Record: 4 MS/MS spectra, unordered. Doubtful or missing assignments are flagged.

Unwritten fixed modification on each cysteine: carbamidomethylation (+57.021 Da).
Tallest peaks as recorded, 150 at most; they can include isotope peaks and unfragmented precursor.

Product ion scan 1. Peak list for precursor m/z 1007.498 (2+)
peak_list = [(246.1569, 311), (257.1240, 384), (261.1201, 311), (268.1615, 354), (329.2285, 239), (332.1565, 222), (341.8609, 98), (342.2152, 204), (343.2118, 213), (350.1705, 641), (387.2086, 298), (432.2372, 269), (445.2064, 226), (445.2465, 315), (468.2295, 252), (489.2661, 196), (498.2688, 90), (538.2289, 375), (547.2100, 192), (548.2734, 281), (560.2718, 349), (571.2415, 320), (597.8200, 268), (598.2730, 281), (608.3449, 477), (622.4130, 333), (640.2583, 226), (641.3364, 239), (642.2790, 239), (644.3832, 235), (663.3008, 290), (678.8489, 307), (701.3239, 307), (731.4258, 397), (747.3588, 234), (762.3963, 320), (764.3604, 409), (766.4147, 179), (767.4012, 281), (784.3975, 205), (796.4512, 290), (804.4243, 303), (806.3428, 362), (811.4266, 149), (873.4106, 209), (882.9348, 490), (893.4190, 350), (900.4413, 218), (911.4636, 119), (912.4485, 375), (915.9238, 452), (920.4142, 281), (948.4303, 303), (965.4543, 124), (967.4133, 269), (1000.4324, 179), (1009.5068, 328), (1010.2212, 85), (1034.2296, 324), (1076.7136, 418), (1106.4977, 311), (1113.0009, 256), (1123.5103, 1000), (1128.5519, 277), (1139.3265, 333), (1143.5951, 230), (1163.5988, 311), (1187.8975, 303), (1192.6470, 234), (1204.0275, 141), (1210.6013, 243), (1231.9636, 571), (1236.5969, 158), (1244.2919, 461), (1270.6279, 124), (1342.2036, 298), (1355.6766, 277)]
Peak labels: 246.1569 [y2] | 257.1240 [b4] | 432.2372 [y3] | 489.2661 [y4] | 911.4636 [y7] | 965.4543 [y8-NH3] | 1192.6470 [y10] | 1355.6766 [y11]
ID: GAAGLSSDYPLAQFFGWAR - 0.65
Neutral mass: 2012.981 Da

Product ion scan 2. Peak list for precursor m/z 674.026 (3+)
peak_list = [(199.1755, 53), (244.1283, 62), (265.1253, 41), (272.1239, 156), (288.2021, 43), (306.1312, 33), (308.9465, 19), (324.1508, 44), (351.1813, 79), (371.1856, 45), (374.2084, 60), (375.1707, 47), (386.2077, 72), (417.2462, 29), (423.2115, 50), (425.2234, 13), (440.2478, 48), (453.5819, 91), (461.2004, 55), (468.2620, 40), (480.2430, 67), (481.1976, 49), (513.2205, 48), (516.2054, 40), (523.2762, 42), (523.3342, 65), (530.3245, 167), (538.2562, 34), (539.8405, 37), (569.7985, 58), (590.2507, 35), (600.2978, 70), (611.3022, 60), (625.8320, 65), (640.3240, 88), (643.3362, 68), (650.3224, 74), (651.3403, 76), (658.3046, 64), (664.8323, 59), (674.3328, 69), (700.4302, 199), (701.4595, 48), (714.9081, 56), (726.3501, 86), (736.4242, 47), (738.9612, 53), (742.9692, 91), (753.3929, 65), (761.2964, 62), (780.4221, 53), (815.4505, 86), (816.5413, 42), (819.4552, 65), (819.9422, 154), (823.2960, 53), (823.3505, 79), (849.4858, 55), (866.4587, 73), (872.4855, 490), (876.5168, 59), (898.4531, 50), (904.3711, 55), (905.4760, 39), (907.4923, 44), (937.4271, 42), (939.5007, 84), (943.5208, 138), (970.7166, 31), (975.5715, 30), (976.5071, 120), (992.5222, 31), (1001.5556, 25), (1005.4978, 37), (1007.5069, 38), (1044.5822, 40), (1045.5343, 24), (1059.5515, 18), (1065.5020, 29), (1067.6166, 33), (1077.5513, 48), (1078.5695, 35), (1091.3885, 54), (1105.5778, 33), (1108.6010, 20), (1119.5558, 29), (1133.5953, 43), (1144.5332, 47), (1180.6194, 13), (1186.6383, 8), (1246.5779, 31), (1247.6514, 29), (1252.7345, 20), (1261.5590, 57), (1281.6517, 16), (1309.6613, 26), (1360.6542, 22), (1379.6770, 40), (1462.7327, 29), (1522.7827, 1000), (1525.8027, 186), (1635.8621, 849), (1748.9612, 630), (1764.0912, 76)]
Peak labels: nothing assigned
ID: no reliable match
Neutral mass: 2019.056 Da

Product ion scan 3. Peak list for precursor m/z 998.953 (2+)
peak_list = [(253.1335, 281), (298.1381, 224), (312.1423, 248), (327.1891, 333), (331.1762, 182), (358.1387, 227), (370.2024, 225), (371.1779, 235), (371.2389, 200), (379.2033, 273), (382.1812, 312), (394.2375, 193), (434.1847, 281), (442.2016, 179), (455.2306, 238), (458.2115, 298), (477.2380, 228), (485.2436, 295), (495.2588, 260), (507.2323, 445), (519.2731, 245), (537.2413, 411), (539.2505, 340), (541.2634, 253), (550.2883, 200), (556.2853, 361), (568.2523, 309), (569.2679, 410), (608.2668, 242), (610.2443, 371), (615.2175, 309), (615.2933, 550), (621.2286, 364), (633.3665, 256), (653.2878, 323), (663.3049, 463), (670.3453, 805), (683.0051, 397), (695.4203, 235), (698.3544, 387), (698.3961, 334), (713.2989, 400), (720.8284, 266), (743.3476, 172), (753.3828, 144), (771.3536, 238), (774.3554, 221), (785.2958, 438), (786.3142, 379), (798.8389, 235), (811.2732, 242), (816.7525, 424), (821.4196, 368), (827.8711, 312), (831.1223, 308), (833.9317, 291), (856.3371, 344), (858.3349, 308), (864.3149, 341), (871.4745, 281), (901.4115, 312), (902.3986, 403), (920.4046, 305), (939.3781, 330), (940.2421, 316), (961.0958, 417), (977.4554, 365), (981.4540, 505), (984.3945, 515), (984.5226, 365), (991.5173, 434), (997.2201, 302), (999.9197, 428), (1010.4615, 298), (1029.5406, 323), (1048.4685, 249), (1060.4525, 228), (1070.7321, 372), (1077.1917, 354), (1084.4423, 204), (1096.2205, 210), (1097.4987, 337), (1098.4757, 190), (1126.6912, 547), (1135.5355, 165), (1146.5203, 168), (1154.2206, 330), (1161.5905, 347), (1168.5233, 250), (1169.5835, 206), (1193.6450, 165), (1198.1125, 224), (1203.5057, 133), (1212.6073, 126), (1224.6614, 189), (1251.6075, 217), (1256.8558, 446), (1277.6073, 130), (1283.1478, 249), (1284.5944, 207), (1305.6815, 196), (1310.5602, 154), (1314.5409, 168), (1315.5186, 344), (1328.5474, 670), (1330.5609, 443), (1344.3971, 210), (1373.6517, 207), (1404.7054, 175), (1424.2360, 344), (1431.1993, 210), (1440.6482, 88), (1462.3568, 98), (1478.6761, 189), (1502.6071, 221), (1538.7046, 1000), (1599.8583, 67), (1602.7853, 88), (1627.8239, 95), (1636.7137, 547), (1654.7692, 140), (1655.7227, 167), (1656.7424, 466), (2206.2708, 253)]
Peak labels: 379.2033 [y3] | 785.2958 [y6] | 856.3371 [y7] | 984.3945 [y8] | 1097.4987 [y9] | 1168.5233 [y10] | 1212.6073 [b11] | 1310.5602 [y11-H2O] | 1328.5474 [y11] | 1538.7046 [y13] | 1636.7137 [y14-NH3]
ID: TEIDPICALQACMDGFR - 0.85
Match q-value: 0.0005 | Neutral mass: 1995.891 Da | Order not shown by the fragments: T1-D4, P5-I6, C12-D14, G15-R17

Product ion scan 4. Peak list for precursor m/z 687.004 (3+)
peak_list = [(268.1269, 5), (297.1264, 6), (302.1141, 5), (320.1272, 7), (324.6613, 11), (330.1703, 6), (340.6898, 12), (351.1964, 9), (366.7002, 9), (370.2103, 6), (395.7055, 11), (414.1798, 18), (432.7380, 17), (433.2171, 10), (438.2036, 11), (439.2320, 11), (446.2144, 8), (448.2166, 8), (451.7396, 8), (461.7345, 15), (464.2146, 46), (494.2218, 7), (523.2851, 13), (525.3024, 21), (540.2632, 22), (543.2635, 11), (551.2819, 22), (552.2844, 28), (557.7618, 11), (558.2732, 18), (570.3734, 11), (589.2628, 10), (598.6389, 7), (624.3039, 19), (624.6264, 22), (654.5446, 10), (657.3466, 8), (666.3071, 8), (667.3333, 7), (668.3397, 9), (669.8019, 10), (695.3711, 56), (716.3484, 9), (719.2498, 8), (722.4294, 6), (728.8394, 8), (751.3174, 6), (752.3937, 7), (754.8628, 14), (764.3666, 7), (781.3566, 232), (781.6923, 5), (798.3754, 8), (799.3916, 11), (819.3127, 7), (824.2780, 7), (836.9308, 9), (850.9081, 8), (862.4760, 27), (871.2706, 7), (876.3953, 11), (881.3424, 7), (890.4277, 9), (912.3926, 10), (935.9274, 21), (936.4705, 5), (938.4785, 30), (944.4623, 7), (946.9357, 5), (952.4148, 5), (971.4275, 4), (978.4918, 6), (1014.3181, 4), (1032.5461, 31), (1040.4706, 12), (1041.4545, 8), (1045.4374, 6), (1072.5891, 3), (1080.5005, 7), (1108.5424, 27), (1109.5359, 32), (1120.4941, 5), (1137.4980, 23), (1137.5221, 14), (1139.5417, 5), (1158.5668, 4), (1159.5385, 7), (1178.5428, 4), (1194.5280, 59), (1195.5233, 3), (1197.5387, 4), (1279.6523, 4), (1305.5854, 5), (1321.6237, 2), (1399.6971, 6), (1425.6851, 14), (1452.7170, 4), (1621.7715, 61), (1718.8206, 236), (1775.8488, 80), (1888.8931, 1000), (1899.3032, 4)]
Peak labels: 268.1269 [internal P[+15.9949]GP] | 302.1141 [internal GMP[+15.9949]] | 370.2103 [internal KGP[+15.9949]A] | 464.2146 [y4] | 523.2851 [a6] | 551.2819 [b6] | 669.8019 [y13^2] | 716.3484 [b16-NH3^2] | 754.8628 [y15^2] | 781.3566 [y7] | 912.3926 [y8] | 1072.5891 [b12-H2O] | 1621.7715 [y16] | 1718.8206 [y17] | 1775.8488 [y18] | 1888.8931 [y19]
ID: GLP[+15.9949]GPP[+15.9949]GIKGP[+15.9949]AGMP[+15.9949]GFP[+15.9949]GM[+15.9949]K - 0.50; or GLP[+15.9949]GP[+15.9949]P[+15.9949]GIKGPAGMP[+15.9949]GFP[+15.9949]GM[+15.9949]K - 0.15
Neutral mass: 2057.990 Da

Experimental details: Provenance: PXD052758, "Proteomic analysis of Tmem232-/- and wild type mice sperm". The sample derives from Mus musculus. For digestion, trypsin was used. Instrument = timsTOF Pro. Peaks come from MaxQuant's processed lists, in which most multiply charged fragments are given as 1+.